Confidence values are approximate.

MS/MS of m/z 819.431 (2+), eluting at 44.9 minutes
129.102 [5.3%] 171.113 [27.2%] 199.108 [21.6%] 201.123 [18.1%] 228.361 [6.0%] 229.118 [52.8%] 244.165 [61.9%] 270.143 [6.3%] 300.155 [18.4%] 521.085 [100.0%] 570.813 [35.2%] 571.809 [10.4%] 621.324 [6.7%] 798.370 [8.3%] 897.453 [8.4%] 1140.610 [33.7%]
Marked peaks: 129.102 -> y1-H2O | 171.113 -> internal AV | 199.108 -> internal PT | 201.123 -> a2 | 229.118 -> b2 | 244.165 -> y2 | 270.143 -> internal APT | 300.155 -> b3 | 570.813 -> y11++ | 621.324 -> y12++ | 1140.610 -> y11
Best hit: VEAPTPDGNVMLAVPK (confidence 90%)
Mods: none
Calculated monoisotopic mass: 1636.8494 Da
Bonds covered: 5 of 15
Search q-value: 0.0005
Protein match: DnaJ-class molecular chaperone (CCNA_02860, A0A0H3CBN0)
Position in protein: 240-255
Protein's organism: Caulobacter vibrioides
Neutral mass: 1636.847 Da

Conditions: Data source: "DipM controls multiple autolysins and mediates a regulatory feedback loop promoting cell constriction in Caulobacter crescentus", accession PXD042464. organism=Caulobacter vibrioides. The sample: strain: NA1000 derivative; material: cells; extract: anti-FLAG co-immunoprecipitation after formaldehyde crosslinking. The proteins had been digested by trypsin. The measurements used Q Exactive Plus as the mass spectrometer and HCD for fragmentation.